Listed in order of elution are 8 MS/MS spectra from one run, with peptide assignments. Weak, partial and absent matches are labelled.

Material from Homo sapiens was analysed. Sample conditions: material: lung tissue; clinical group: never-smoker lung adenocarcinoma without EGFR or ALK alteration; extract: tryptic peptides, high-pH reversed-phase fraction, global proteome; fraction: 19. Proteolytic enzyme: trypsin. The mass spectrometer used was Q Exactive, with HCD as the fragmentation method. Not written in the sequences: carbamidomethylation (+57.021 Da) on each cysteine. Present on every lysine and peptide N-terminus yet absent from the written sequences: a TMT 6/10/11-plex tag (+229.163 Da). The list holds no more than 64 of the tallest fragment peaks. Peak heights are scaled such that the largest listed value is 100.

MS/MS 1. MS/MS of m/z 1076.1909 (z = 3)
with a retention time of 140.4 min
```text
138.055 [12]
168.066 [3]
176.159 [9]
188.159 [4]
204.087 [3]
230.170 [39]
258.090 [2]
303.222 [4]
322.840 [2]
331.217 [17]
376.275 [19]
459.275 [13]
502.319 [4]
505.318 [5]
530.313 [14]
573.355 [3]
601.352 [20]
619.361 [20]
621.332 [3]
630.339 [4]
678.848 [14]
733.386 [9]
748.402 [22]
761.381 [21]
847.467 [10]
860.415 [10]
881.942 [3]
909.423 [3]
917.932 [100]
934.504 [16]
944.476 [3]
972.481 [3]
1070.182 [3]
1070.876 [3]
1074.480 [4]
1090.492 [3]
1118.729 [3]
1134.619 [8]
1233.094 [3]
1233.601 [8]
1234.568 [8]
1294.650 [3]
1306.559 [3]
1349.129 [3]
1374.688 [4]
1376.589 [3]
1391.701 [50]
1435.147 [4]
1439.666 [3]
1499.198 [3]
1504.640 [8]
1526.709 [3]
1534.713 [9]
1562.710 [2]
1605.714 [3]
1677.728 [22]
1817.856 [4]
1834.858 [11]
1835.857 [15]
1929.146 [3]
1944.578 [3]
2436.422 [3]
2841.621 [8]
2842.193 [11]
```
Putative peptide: TQAACPNIRN[Deamidated]SFEDPCSLSVENEK picked at isotope +1
Confidence: 0.90
Alternatives: none in contention
PTMs: deamidation on N10
Chemical formula: C129[13C]8H219N35[15N]2O48S2
Matched intensity: 76%
Protein's organism: Homo sapiens
Residues the ladder does not order: P6-N7, I8-R9, S11-E13, S17-L18
Fragment assignments:
```text
138.055 [12] "none"
168.066 [3] "none"
176.159 [9] "none"
188.159 [4] "none"
204.087 [3] "none"
230.170 [39] "whole tag"
258.090 [2] "internal-CP"
303.222 [4] "a1"
322.840 [2] "none"
331.217 [17] "b1"
376.275 [19] "y1"
459.275 [13] "b2"
502.319 [4] "a3"
505.318 [5] "y2"
530.313 [14] "b3"
573.355 [3] "a4"
601.352 [20] "b4"
619.361 [20] "y3"
621.332 [3] "b9²⁺"
630.339 [4] "none"
678.848 [14] "b10²⁺"
733.386 [9] "a5"
748.402 [22] "y4"
761.381 [21] "b5"
847.467 [10] "y5"
860.415 [10] "b13²⁺"
881.942 [3] "none"
909.423 [3] "b14-NH3²⁺"
917.932 [100] "b14²⁺"
934.504 [16] "y6"
944.476 [3] "a7"
972.481 [3] "b7"
1070.182 [3] "parent-NH3³⁺"
1070.876 [3] "none"
1074.480 [4] "none"
1090.492 [3] "none"
1118.729 [3] "none"
1134.619 [8] "y8"
1233.094 [3] "y19²⁺"
1233.601 [8] "y19²⁺ 13C"
1234.568 [8] "none"
1294.650 [3] "y9"
1306.559 [3] "none"
1349.129 [3] "none"
1374.688 [4] "y10-NH3"
1376.589 [3] "none"
1391.701 [50] "y10"
1435.147 [4] "none"
1439.666 [3] "y23-NH3²⁺"
1499.198 [3] "none"
1504.640 [8] "none"
1526.709 [3] "none"
1534.713 [9] "none"
1562.710 [2] "none"
1605.714 [3] "none"
1677.728 [22] "none"
1817.856 [4] "none"
1834.858 [11] "b14"
1835.857 [15] "b14 13C"
1929.146 [3] "none"
1944.578 [3] "none"
2436.422 [3] "none"
2841.621 [8] "none"
2842.193 [11] "none"
```

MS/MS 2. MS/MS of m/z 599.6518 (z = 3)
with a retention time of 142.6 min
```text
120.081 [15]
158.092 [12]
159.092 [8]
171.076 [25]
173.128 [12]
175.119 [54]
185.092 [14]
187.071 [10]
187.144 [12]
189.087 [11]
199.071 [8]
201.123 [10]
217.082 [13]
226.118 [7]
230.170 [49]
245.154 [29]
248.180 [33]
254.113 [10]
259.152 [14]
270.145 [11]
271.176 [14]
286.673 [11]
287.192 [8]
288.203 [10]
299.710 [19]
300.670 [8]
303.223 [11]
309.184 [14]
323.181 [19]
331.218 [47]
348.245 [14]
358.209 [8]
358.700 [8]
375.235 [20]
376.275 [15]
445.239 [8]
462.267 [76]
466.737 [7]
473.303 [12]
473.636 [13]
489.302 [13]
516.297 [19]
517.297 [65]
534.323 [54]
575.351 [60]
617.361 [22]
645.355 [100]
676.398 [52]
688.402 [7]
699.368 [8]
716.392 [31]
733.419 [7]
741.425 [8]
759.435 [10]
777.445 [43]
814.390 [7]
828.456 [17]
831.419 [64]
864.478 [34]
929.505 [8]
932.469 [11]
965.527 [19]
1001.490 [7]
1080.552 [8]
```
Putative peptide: TWQADTSTTLSSIR picked at isotope +1
Confidence: 0.99
Alternatives: none in contention
PTMs: only the fixed ones
Chemical formula: C74[13C]4H127N20[15N]O27
Matched intensity: 70%
Protein's organism: Homo sapiens
Residues the ladder does not order: none
Fragment assignments:
```text
120.081 [15] "none"
158.092 [12] "y1-NH3"
159.092 [8] "imm. W"
171.076 [25] "internal-TS-H2O"
173.128 [12] "internal-LS-CO"
175.119 [54] "y1"
185.092 [14] "none"
187.071 [10] "internal-AD"
187.144 [12] "none"
189.087 [11] "internal-TS"
199.071 [8] "internal-DT-H2O"
201.123 [10] "internal-LS"
217.082 [13] "internal-DT"
226.118 [7] "none"
230.170 [49] "whole tag"
245.154 [29] "none"
248.180 [33] "none"
254.113 [10] "none"
259.152 [14] "none"
270.145 [11] "none"
271.176 [14] "y2-NH3"
286.673 [11] "none"
287.192 [8] "none"
288.203 [10] "y2"
299.710 [19] "none"
300.670 [8] "none"
303.223 [11] "a1"
309.184 [14] "none"
323.181 [19] "none"
331.218 [47] "b1"
348.245 [14] "none"
358.209 [8] "y3-NH3"
358.700 [8] "none"
375.235 [20] "y3"
376.275 [15] "none"
445.239 [8] "y4-NH3"
462.267 [76] "y4"
466.737 [7] "none"
473.303 [12] "none"
473.636 [13] "none"
489.302 [13] "a2"
516.297 [19] "none"
517.297 [65] "b2"
534.323 [54] "none"
575.351 [60] "y5"
617.361 [22] "a3"
645.355 [100] "b3"
676.398 [52] "y6"
688.402 [7] "a4"
699.368 [8] "b4-NH3"
716.392 [31] "b4"
733.419 [7] "none"
741.425 [8] "none"
759.435 [10] "y7-H2O"
777.445 [43] "y7"
814.390 [7] "b5-NH3"
828.456 [17] "none"
831.419 [64] "b5"
864.478 [34] "y8"
929.505 [8] "none"
932.469 [11] "b6"
965.527 [19] "y9"
1001.490 [7] "b7-H2O"
1080.552 [8] "y10"
```

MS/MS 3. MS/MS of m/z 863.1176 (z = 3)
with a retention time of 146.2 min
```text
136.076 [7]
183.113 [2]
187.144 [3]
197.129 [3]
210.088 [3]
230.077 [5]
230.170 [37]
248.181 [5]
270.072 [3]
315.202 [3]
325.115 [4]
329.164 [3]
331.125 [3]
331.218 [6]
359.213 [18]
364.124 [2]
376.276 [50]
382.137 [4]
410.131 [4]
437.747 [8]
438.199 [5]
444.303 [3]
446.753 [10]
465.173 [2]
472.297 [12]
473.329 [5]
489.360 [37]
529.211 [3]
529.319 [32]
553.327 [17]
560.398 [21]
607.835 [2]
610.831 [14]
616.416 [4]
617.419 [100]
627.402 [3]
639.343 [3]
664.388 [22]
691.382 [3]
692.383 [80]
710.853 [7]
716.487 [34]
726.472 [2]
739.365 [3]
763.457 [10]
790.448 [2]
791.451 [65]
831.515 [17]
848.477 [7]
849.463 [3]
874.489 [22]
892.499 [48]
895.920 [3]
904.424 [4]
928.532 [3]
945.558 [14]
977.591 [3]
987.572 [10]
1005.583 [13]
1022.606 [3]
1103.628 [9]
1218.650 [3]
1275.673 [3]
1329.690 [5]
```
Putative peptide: ELGYVTLM[Oxidation]CGDGTNDVGALK
Confidence: 0.90
Alternatives: none in contention
PTMs: oxidation on M8
Chemical formula: C105[13C]8H185N25[15N]2O37S2
Matched intensity: 81%
Protein's organism: Homo sapiens
Residues the ladder does not order: M8-C9, G12-T13
Fragment assignments:
```text
136.076 [7] "imm. Y"
183.113 [2] "none"
187.144 [3] "none"
197.129 [3] "none"
210.088 [3] "none"
230.077 [5] "internal-ND"
230.170 [37] "whole tag"
248.181 [5] "none"
270.072 [3] "none"
315.202 [3] "none"
325.115 [4] "none"
329.164 [3] "none"
331.125 [3] "internal-TND"
331.218 [6] "a1"
359.213 [18] "b1"
364.124 [2] "none"
376.276 [50] "y1"
382.137 [4] "none"
410.131 [4] "none"
437.747 [8] "none"
438.199 [5] "none"
444.303 [3] "a2"
446.753 [10] "none"
465.173 [2] "none"
472.297 [12] "b2"
473.329 [5] "none"
489.360 [37] "y2"
529.211 [3] "none"
529.319 [32] "b3"
553.327 [17] "none"
560.398 [21] "y3"
607.835 [2] "none"
610.831 [14] "none"
616.416 [4] "none"
617.419 [100] "y4"
627.402 [3] "none"
639.343 [3] "none"
664.388 [22] "a4"
691.382 [3] "none"
692.383 [80] "b4"
710.853 [7] "none"
716.487 [34] "y5"
726.472 [2] "none"
739.365 [3] "none"
763.457 [10] "a5"
790.448 [2] "none"
791.451 [65] "b5"
831.515 [17] "y6"
848.477 [7] "none"
849.463 [3] "none"
874.489 [22] "b6-H2O"
892.499 [48] "b6"
895.920 [3] "none"
904.424 [4] "none"
928.532 [3] "y7-NH3"
945.558 [14] "y7"
977.591 [3] "a7"
987.572 [10] "b7-H2O"
1005.583 [13] "b7"
1022.606 [3] "none"
1103.628 [9] "y9"
1218.650 [3] "y10"
1275.673 [3] "y11"
1329.690 [5] "none"
```

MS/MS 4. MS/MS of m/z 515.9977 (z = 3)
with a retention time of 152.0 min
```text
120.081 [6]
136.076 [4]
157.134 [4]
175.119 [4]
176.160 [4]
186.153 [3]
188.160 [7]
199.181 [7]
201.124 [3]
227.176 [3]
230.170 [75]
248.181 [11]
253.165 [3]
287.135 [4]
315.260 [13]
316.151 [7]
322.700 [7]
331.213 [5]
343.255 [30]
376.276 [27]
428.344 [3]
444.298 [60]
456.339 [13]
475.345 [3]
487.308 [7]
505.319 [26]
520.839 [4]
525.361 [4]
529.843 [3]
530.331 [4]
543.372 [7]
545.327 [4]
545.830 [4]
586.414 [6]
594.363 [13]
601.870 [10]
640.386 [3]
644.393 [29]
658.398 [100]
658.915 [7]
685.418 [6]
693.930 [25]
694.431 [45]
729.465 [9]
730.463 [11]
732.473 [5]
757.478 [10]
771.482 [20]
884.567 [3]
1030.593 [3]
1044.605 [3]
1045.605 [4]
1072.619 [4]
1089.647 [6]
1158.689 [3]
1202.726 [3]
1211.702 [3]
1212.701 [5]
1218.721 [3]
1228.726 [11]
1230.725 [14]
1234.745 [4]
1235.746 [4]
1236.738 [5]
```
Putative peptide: LISDIIREK picked at isotope +1
Confidence: 0.99
Alternatives: none in contention
PTMs: only the fixed ones
Chemical formula: C64[13C]8H127N15[15N]2O19
Matched intensity: 67%
Protein's organism: Homo sapiens
Residues the ladder does not order: none
Fragment assignments:
```text
120.081 [6] "none"
136.076 [4] "none"
157.134 [4] "none"
175.119 [4] "none"
176.160 [4] "none"
186.153 [3] "none"
188.160 [7] "none"
199.181 [7] "internal-II-CO"
201.124 [3] "internal-IS"
227.176 [3] "internal-II"
230.170 [75] "whole tag"
248.181 [11] "none"
253.165 [3] "y2²⁺"
287.135 [4] "none"
315.260 [13] "a1"
316.151 [7] "internal-ISD"
322.700 [7] "y3-NH3²⁺"
331.213 [5] "y3²⁺"
343.255 [30] "b1"
376.276 [27] "y1"
428.344 [3] "a2"
444.298 [60] "y5²⁺"
456.339 [13] "b2"
475.345 [3] "none"
487.308 [7] "y2-H2O"
505.319 [26] "y2"
520.839 [4] "b7²⁺"
525.361 [4] "b3-H2O"
529.843 [3] "none"
530.331 [4] "none"
543.372 [7] "b3"
545.327 [4] "y7²⁺"
545.830 [4] "y7²⁺ 13C"
586.414 [6] "none"
594.363 [13] "none"
601.870 [10] "y8²⁺"
640.386 [3] "b4-H2O"
644.393 [29] "y3-NH3"
658.398 [100] "b4"
658.915 [7] "none"
685.418 [6] "none"
693.930 [25] "none"
694.431 [45] "none"
729.465 [9] "none"
730.463 [11] "none"
732.473 [5] "none"
757.478 [10] "y4-NH3"
771.482 [20] "b5"
884.567 [3] "b6"
1030.593 [3] "none"
1044.605 [3] "none"
1045.605 [4] "none"
1072.619 [4] "y7-NH3"
1089.647 [6] "y7"
1158.689 [3] "none"
1202.726 [3] "y8"
1211.702 [3] "none"
1212.701 [5] "none"
1218.721 [3] "none"
1228.726 [11] "none"
1230.725 [14] "none"
1234.745 [4] "none"
1235.746 [4] "none"
1236.738 [5] "none"
```

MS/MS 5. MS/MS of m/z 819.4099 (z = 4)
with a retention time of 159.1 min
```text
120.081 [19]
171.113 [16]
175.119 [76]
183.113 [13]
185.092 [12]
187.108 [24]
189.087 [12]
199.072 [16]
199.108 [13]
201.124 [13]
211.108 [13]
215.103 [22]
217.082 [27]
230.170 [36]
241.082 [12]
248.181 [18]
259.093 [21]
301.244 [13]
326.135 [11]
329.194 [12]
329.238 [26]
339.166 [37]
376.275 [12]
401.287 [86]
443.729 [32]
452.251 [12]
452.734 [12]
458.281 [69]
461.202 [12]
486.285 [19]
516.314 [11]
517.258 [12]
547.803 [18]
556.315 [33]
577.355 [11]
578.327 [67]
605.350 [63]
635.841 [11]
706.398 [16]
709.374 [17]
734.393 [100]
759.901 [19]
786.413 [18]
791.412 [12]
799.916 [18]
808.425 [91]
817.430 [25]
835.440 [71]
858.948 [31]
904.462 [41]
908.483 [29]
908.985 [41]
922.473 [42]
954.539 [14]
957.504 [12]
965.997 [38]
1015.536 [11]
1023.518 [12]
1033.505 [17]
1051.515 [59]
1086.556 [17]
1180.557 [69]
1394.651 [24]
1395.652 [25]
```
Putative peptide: VEFETSEEVDVTPTFDTM[Oxidation]GLREDLLR picked at isotope +1
Confidence: 0.80
Alternatives: VEFETSEEVDVTP[Oxidation]TFDTMGLREDLLR picked at isotope +1, 0.20
The doubt is over which residue is modified.
Protein's organism: Homo sapiens
Fragment assignments for the first candidate:
```text
120.081 [19] "imm. F"
171.113 [16] "internal-GL"
175.119 [76] "y1"
183.113 [13] "internal-VT-H2O"
185.092 [12] "none"
187.108 [24] "internal-VD-CO"
189.087 [12] "internal-TS"
199.072 [16] "internal-SE-H2O"
199.108 [13] "internal-TP"
201.124 [13] "internal-VT"
211.108 [13] "none"
215.103 [22] "internal-VD"
217.082 [27] "internal-SE"
230.170 [36] "whole tag"
241.082 [12] "internal-EE-H2O"
248.181 [18] "none"
259.093 [21] "internal-EE"
301.244 [13] "a1"
326.135 [11] "none"
329.194 [12] "none"
329.238 [26] "b1"
339.166 [37] "none"
376.275 [12] "none"
401.287 [86] "y3"
443.729 [32] "none"
452.251 [12] "none"
452.734 [12] "none"
458.281 [69] "b2"
461.202 [12] "internal-PTFD"
486.285 [19] "y8²⁺"
516.314 [11] "y4"
517.258 [12] "none"
547.803 [18] "none"
556.315 [33] "none"
577.355 [11] "a3"
578.327 [67] "none"
605.350 [63] "b3"
635.841 [11] "none"
706.398 [16] "a4"
709.374 [17] "none"
734.393 [100] "b4"
759.901 [19] "none"
786.413 [18] "none"
791.412 [12] "none"
799.916 [18] "none"
808.425 [91] "none"
817.430 [25] "b5-H2O"
835.440 [71] "b5"
858.948 [31] "none"
904.462 [41] "b6-H2O"
908.483 [29] "none"
908.985 [41] "none"
922.473 [42] "b6"
954.539 [14] "y8-NH3"
957.504 [12] "none"
965.997 [38] "none"
1015.536 [11] "none"
1023.518 [12] "a7"
1033.505 [17] "b7-H2O"
1051.515 [59] "b7"
1086.556 [17] "none"
1180.557 [69] "b8"
1394.651 [24] "b10"
1395.652 [25] "b10 13C"
```

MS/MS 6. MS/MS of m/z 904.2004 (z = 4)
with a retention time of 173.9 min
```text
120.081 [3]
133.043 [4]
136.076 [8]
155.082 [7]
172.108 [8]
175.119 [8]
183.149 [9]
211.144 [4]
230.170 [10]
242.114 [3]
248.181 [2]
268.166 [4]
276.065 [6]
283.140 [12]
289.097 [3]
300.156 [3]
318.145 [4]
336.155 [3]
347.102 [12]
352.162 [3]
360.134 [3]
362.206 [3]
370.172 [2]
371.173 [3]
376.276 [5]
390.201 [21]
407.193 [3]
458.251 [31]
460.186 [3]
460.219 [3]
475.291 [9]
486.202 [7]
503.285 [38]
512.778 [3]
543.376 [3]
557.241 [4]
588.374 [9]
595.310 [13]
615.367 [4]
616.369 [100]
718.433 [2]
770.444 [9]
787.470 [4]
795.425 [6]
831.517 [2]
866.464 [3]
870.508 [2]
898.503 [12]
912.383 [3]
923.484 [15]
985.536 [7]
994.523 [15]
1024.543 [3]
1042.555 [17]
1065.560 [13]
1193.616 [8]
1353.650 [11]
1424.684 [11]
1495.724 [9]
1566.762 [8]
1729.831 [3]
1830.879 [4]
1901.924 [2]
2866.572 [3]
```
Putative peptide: CLLPGQSGPLCDALATYAAACQAAGATVHPWR picked at isotope +1
Confidence: 0.99
Alternatives: none in contention
PTMs: only the fixed ones
Chemical formula: C154[13C]4H247N44[15N]O46S3
Matched intensity: 91%
Protein's organism: Homo sapiens
Residues the ladder does not order: P4-G5, P9-L14, T27-V28, P30-W31
Fragment assignments:
```text
120.081 [3] "none"
133.043 [4] "imm. C(cam)"
136.076 [8] "imm. Y"
155.082 [7] "internal-PG"
172.108 [8] "none"
175.119 [8] "y1"
183.149 [9] "internal-LP-CO"
211.144 [4] "internal-LP"
230.170 [10] "whole tag"
242.114 [3] "internal-SGP"
248.181 [2] "none"
268.166 [4] "internal-LPG"
276.065 [6] "internal-CD"
283.140 [12] "internal-PGQ"
289.097 [3] "internal-CQ"
300.156 [3] "internal-DAL"
318.145 [4] "internal-ATY-H2O"
336.155 [3] "internal-ATY"
347.102 [12] "internal-CDA"
352.162 [3] "none"
360.134 [3] "internal-ACQ"
362.206 [3] "a1"
370.172 [2] "internal-PGQS"
371.173 [3] "internal-PLC"
376.276 [5] "none"
390.201 [21] "b1"
407.193 [3] "internal-ATYA"
458.251 [31] "y3"
460.186 [3] "internal-LCDA"
460.219 [3] "none"
475.291 [9] "a2"
486.202 [7] "internal-PLCD"
503.285 [38] "b2"
512.778 [3] "none"
543.376 [3] "none"
557.241 [4] "internal-PLCDA"
588.374 [9] "a3"
595.310 [13] "y4"
615.367 [4] "none"
616.369 [100] "b3"
718.433 [2] "none"
770.444 [9] "b5"
787.470 [4] "none"
795.425 [6] "y6"
831.517 [2] "none"
866.464 [3] "y7"
870.508 [2] "a6"
898.503 [12] "b6"
912.383 [3] "none"
923.484 [15] "y8"
985.536 [7] "b7"
994.523 [15] "y9"
1024.543 [3] "b8-H2O"
1042.555 [17] "b8"
1065.560 [13] "y10"
1193.616 [8] "y11"
1353.650 [11] "y12"
1424.684 [11] "y13"
1495.724 [9] "y14"
1566.762 [8] "y15"
1729.831 [3] "y16"
1830.879 [4] "y17"
1901.924 [2] "y18"
2866.572 [3] "none"
```

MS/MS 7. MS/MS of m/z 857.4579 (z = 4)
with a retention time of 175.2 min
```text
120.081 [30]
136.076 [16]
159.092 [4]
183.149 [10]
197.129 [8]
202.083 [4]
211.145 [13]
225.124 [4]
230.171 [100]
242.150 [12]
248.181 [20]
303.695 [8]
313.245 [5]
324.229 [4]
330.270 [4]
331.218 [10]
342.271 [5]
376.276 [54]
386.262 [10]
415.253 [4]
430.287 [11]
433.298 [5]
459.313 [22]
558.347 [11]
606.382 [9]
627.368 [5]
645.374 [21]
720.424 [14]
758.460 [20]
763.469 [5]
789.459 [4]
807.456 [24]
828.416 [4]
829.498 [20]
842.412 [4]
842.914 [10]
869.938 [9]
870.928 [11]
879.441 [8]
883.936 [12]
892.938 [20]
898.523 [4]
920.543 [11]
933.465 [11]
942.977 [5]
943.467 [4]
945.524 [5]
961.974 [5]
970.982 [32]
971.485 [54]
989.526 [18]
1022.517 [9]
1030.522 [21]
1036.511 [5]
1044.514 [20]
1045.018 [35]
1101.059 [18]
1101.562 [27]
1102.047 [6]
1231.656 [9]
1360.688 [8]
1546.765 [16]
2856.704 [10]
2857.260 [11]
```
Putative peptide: TVQSLACLEEADHTVGFILQLSNFM[Oxidation]K picked at isotope +1
Confidence: 0.85
Alternatives: something unlisted, 0.15
PTMs: oxidation on M25
Chemical formula: C146[13C]8H247N35[15N]2O46S2
Matched intensity: 72%
Protein's organism: Homo sapiens
Residues the ladder does not order: L8-E9, A11-D12, V15-G16, L19-M25
Fragment assignments:
```text
120.081 [30] "imm. F"
136.076 [16] "none"
159.092 [4] "none"
183.149 [10] "none"
197.129 [8] "none"
202.083 [4] "none"
211.145 [13] "none"
225.124 [4] "none"
230.171 [100] "whole tag"
242.150 [12] "none"
248.181 [20] "none"
303.695 [8] "none"
313.245 [5] "none"
324.229 [4] "none"
330.270 [4] "none"
331.218 [10] "b1"
342.271 [5] "none"
376.276 [54] "y1"
386.262 [10] "none"
415.253 [4] "none"
430.287 [11] "b2"
433.298 [5] "none"
459.313 [22] "y2-CH4SO"
558.347 [11] "b3"
606.382 [9] "y3-CH4SO"
627.368 [5] "b4-H2O"
645.374 [21] "b4"
720.424 [14] "y4-CH4SO"
758.460 [20] "b5"
763.469 [5] "none"
789.459 [4] "none"
807.456 [24] "y5-CH4SO"
828.416 [4] "none"
829.498 [20] "b6"
842.412 [4] "b13²⁺"
842.914 [10] "b13²⁺ 13C"
869.938 [9] "none"
870.928 [11] "none"
879.441 [8] "none"
883.936 [12] "b14-H2O²⁺"
892.938 [20] "b14²⁺"
898.523 [4] "none"
920.543 [11] "y6-CH4SO"
933.465 [11] "b15-H2O²⁺"
942.977 [5] "none"
943.467 [4] "none"
945.524 [5] "none"
961.974 [5] "b16-H2O²⁺"
970.982 [32] "b16²⁺"
971.485 [54] "b16²⁺ 13C"
989.526 [18] "b7"
1022.517 [9] "none"
1030.522 [21] "none"
1036.511 [5] "none"
1044.514 [20] "b17²⁺"
1045.018 [35] "b17²⁺ 13C"
1101.059 [18] "b18²⁺"
1101.562 [27] "b18²⁺ 13C"
1102.047 [6] "none"
1231.656 [9] "b9"
1360.688 [8] "b10"
1546.765 [16] "b12"
2856.704 [10] "none"
2857.260 [11] "none"
```

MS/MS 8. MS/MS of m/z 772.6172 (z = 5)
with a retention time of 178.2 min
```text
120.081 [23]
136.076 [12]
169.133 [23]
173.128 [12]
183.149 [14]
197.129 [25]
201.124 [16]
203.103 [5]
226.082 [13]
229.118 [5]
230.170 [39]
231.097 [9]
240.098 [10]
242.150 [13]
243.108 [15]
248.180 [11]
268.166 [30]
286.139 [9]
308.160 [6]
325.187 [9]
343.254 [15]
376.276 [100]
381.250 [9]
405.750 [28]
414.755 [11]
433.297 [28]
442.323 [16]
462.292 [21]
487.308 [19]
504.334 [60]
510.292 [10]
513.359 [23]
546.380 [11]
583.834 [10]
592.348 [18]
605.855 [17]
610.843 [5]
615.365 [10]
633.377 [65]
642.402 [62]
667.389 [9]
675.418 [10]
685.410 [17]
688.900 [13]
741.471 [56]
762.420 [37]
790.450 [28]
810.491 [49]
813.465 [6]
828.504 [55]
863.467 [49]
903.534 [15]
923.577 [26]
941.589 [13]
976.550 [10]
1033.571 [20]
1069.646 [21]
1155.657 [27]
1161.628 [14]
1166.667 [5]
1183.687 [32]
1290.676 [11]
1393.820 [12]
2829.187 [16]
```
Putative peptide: LVAEVSLQNPLPVALEGCTFTVEGAGLTEEQK picked at isotope +1
Confidence: 0.99
Alternatives: none in contention
PTMs: only the fixed ones
Chemical formula: C165[13C]8H283N39[15N]2O55S
Matched intensity: 74%
Protein's organism: Homo sapiens
Residues the ladder does not order: P10-L11, P12-V22, G24-A25
Fragment assignments:
```text
120.081 [23] "imm. F"
136.076 [12] "none"
169.133 [23] "internal-PV-CO"
173.128 [12] "internal-SL-CO"
183.149 [14] "none"
197.129 [25] "internal-PV"
201.124 [16] "internal-SL"
203.103 [5] "internal-TE-CO"
226.082 [13] "none"
229.118 [5] "internal-EV"
230.170 [39] "whole tag"
231.097 [9] "internal-TE"
240.098 [10] "none"
242.150 [13] "internal-LQ"
243.108 [15] "internal-QN"
248.180 [11] "none"
268.166 [30] "internal-PVA"
286.139 [9] "internal-VEG"
308.160 [6] "none"
325.187 [9] "internal-NPL"
343.254 [15] "b1"
376.276 [100] "y1"
381.250 [9] "internal-LPVA"
405.750 [28] "none"
414.755 [11] "none"
433.297 [28] "none"
442.323 [16] "b2"
462.292 [21] "none"
487.308 [19] "y2-NH3"
504.334 [60] "y2"
510.292 [10] "internal-PVALE"
513.359 [23] "b3"
546.380 [11] "none"
583.834 [10] "none"
592.348 [18] "none"
605.855 [17] "none"
610.843 [5] "none"
615.365 [10] "y3-H2O"
633.377 [65] "y3"
642.402 [62] "b4"
667.389 [9] "none"
675.418 [10] "none"
685.410 [17] "none"
688.900 [13] "none"
741.471 [56] "b5"
762.420 [37] "y4"
790.450 [28] "none"
810.491 [49] "b6-H2O"
813.465 [6] "none"
828.504 [55] "b6"
863.467 [49] "y5"
903.534 [15] "none"
923.577 [26] "b7-H2O"
941.589 [13] "b7"
976.550 [10] "y6"
1033.571 [20] "y7"
1069.646 [21] "b8"
1155.657 [27] "none"
1161.628 [14] "y9"
1166.667 [5] "b9-NH3"
1183.687 [32] "b9"
1290.676 [11] "y10"
1393.820 [12] "b11"
2829.187 [16] "none"
```